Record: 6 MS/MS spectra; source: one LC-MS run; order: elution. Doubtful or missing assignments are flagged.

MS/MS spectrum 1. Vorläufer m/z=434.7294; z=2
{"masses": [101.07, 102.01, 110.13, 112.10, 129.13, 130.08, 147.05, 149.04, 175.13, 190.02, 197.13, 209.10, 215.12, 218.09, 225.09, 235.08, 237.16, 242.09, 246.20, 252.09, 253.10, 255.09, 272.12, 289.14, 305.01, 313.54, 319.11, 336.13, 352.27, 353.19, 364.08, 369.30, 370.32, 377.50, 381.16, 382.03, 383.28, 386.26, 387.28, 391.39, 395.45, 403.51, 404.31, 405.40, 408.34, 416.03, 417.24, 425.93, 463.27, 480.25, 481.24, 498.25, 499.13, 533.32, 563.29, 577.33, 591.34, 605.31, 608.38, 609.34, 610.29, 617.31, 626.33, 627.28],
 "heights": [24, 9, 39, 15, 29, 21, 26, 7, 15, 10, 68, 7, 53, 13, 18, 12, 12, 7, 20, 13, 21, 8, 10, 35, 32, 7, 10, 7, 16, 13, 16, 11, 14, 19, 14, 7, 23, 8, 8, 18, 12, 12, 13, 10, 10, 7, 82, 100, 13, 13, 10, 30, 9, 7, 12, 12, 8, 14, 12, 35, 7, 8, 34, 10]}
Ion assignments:
147.05 y1 +K
246.20 y2 +V
383.28 y3 +H
498.25 y4 +D
626.33 y5 +Q
370.32 y6++ +L
129.13 y1-H2O
480.25 y4-H2O
225.09 b2-H2O
605.31 b5-H2O
215.12 a2
425.93 precursor-H2O++
110.13 imm H
499.13 y4 M+1
627.28 y5 M+1
Candidate: ELQDHVK
Certainty: 98%
Molecular formula: C37H61N11O13 | Calculated mass: 867.4450 Da

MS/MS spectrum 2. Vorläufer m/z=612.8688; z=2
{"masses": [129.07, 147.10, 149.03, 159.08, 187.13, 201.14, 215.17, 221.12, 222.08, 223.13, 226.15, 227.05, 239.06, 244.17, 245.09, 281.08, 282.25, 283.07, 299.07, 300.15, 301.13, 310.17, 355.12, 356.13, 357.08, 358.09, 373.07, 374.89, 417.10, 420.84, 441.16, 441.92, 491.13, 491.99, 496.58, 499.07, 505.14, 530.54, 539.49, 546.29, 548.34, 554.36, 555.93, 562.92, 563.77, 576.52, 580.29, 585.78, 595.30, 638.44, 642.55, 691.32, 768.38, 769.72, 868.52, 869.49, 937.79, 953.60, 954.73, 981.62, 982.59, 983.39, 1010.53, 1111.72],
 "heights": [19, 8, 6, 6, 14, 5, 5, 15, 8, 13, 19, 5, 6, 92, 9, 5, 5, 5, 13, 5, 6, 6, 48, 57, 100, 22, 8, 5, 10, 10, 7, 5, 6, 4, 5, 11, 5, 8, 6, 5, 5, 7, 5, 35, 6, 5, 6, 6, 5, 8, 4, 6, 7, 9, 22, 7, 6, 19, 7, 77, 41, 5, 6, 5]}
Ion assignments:
147.10 y1 +K
244.17 y2 +P
357.08 y3 +I
356.13 y6++ +RVV
499.07 y9++ +DLG
1111.72 y10 +D
868.52 b8
981.62 b9 +I
129.07 y1-H2O
226.15 y2-H2O
201.14 a2
953.60 a9
358.09 y3 M+1
869.49 b8 M+1
982.59 b9 M+1
Candidate: IDDLGRVVIPK
Certainty: 60%
Lower-ranked matches: VDELGRVVIPK (confidence 25%)
Another sequence also explains some of the peaks.

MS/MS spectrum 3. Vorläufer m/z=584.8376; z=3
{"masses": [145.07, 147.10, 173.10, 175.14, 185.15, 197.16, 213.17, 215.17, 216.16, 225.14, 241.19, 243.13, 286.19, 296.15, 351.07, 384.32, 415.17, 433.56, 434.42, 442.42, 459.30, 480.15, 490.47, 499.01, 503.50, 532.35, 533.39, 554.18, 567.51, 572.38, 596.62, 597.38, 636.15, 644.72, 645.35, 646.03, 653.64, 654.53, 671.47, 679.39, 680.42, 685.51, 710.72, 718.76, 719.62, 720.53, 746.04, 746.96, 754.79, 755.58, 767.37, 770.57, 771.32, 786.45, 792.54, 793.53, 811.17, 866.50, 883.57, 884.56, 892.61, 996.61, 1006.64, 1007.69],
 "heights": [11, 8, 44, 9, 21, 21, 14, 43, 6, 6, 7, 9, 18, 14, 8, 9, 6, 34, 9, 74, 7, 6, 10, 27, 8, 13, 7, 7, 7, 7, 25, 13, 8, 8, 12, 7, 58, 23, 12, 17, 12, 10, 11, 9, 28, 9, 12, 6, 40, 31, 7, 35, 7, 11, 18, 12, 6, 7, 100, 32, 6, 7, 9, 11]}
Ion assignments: none
Candidate: unknown

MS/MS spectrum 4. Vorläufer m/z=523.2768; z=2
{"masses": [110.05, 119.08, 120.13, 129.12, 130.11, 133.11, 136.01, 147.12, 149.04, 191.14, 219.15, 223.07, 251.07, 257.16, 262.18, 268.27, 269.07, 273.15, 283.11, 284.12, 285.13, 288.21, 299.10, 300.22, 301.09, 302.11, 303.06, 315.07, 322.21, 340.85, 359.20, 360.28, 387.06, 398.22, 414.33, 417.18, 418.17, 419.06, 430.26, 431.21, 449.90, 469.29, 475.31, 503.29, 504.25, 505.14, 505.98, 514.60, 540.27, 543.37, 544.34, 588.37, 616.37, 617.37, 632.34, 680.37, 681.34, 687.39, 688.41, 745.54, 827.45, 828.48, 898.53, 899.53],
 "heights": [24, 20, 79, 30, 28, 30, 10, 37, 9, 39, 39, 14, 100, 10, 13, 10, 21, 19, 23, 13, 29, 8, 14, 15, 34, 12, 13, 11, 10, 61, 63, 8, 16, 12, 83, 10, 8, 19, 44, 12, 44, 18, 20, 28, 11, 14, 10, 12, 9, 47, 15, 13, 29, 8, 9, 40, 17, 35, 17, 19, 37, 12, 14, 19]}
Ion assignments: none
Candidate: no reliable match

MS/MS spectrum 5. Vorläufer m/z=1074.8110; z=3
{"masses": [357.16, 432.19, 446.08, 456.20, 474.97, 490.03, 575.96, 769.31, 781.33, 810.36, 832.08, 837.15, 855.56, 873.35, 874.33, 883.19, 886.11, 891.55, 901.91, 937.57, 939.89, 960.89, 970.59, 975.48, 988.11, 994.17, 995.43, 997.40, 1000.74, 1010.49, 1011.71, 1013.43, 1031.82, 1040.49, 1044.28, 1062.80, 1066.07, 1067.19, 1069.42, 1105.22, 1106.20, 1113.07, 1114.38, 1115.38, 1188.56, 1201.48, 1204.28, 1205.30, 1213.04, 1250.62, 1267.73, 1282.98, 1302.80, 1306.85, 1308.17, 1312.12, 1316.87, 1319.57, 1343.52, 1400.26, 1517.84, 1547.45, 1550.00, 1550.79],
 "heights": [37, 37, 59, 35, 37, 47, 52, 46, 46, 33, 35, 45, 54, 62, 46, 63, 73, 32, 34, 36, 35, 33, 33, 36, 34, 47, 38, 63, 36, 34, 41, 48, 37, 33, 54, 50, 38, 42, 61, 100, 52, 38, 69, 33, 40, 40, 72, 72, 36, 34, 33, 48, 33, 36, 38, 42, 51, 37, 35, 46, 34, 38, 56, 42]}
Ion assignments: none
Candidate: unidentified

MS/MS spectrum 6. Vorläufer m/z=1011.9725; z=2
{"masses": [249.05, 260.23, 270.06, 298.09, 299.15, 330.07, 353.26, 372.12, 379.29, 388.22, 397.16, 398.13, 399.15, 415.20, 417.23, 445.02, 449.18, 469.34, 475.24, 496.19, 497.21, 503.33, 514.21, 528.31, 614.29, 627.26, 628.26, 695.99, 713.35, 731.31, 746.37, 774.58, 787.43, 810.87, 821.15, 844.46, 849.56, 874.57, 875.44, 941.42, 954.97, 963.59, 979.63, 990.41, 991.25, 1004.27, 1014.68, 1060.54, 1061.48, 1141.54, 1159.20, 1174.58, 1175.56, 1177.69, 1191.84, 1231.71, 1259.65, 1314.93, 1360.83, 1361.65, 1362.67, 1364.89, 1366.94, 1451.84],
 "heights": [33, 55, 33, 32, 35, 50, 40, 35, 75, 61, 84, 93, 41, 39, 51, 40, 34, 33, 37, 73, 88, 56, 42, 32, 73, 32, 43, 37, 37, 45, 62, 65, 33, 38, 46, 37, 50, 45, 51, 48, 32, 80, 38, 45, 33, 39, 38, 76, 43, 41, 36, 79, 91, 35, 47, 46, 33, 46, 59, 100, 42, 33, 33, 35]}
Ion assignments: none
Candidate: no peptide assigned

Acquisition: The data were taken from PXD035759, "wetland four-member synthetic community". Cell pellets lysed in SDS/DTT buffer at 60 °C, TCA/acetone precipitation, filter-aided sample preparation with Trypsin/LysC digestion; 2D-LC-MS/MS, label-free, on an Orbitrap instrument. enzyme=trypsin. MS/MS on LTQ Orbitrap Elite, fragmentation by HCD. Fragment tolerance: 0.5 m/z.